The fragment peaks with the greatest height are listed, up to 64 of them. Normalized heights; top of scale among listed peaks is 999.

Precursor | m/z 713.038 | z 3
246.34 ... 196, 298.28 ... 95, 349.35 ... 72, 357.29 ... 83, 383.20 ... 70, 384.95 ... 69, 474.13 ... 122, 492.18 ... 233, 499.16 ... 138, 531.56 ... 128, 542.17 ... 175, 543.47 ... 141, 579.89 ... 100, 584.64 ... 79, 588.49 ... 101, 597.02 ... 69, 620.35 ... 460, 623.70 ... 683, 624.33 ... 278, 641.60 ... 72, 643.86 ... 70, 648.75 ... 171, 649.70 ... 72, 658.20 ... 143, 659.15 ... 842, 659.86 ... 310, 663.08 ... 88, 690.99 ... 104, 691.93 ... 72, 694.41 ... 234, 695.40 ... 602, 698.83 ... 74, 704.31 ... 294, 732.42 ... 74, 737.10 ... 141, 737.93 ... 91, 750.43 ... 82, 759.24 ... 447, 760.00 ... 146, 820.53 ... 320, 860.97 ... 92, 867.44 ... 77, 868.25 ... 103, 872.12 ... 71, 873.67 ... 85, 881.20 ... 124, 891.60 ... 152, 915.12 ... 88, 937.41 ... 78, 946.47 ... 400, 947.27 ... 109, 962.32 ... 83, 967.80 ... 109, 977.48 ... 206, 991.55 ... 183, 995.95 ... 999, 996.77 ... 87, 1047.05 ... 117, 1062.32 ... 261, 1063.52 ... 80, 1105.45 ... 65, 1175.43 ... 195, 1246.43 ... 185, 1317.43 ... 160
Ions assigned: y2 at 246.34, y4-H2O at 474.13, y4 at 492.18, b11++ at 588.49, y5 at 620.35, b12++ at 623.70, b13++ at 659.15, y6-NH3 at 704.31, b15-H2O++ at 750.43, b15++ at 759.24, y7 at 820.53, b17-H2O++ at 872.12, b17++ at 881.20, y8 at 891.60, b18-H2O++ at 937.41, b18++ at 946.47, y9 at 962.32, y18++ at 977.48, b9 at 991.55, b19++ at 995.95, b10 at 1062.32, b10 13C at 1063.52, b11 at 1175.43, b12 at 1246.43
Candidates, best first:
1. LADLTNYEAALAAVTQDMVK: 90%
PTMs: none | Chemical formula: C93H153N23O32S | Share of listed intensity explained: 57%

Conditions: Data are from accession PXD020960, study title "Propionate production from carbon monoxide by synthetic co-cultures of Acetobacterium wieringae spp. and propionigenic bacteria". The study's record names Acetobacterium wieringae and Anaerotignum neopropionicum DSM 3847. The study asks how a synthetic co-culture of the carboxydotrophic acetogen Acetobacterium wieringae strain JM and the propionigenic Anaerotignum neopropionicum converts carbon monoxide into propionate. Co-cultures grown on CO with acetate were sampled for proteomics at the acetogenic phase (day 4) and at later propionigenic phases (days 11 and 15); gel lanes were cut into slices and measured separately. The sample: strain: Acetobacterium wieringae strain JM + Anaerotignum neopropionicum DSM 3847; material: cell pellet; treatment: carbon monoxide with 20 mM acetate; medium: basal medium with 1 mM formate, 0.1 g/L yeast extract, 20 mM acetate, CO/N2/CO2 (50:30:20) headspace; time: day 15; extract: SDS lysate, in-gel trypsin digest; fraction: gel slice 2. Digestion was done with trypsin. Fragmentation by CID; spectra measured on LTQ Orbitrap. Fragments were measured at unit resolution, so match them within 0.5 m/z.